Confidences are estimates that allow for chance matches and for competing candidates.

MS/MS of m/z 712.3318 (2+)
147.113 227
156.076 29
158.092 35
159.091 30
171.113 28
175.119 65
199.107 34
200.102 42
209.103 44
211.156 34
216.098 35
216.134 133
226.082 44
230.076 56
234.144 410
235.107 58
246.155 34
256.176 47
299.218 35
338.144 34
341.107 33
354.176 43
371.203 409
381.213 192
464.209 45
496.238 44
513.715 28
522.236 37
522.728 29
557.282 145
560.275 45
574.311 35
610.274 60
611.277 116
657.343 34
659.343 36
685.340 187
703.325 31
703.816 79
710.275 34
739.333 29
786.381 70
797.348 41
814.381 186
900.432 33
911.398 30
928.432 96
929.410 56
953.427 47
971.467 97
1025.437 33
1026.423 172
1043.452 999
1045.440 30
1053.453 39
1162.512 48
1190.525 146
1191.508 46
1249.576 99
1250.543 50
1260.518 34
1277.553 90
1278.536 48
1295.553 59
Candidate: RVDWQENDFSK - 0.99
PTMs: none
Elemental formula: C62H90N18O21
Precursor error: -2.6 ppm
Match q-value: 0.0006
Protein: Acetyl-CoA carboxylase 1 (ACACA, Q13085)
Position in protein: 266-276
Protein's organism: Homo sapiens
Observed mass: 1422.649 Da
Peak labels: y1 147.113 | immonium W 159.091 | y2-H2O 216.134 | internal ND 230.076 | y2 234.144 | internal FS 235.107 | b2 256.176 | b3-NH3 354.176 | b3 371.203 | y3 381.213 | y4 496.238 | b8-NH3++ 513.715 | b4 557.282 | a5 657.343 | b5 685.340 | p-H2O++ 703.325 | p-NH3++ 703.816 | b6 814.381 | a7 900.432 | b7-NH3 911.398 | b7 928.432 | b8-H2O 1025.437 | b8-NH3 1026.423 | b8 1043.452 | y8 1053.453 | b9 1190.525 | b10-NH3 1260.518 | b10 1277.553

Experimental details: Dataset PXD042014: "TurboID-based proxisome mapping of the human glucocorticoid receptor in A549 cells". Organism of origin: Homo sapiens. Sample details: strain: A549; material: cells; extract: streptavidin pull-down of biotinylated proteins. The protease used was trypsin. Fragment spectra were generated by HCD and measured on Q Exactive HF.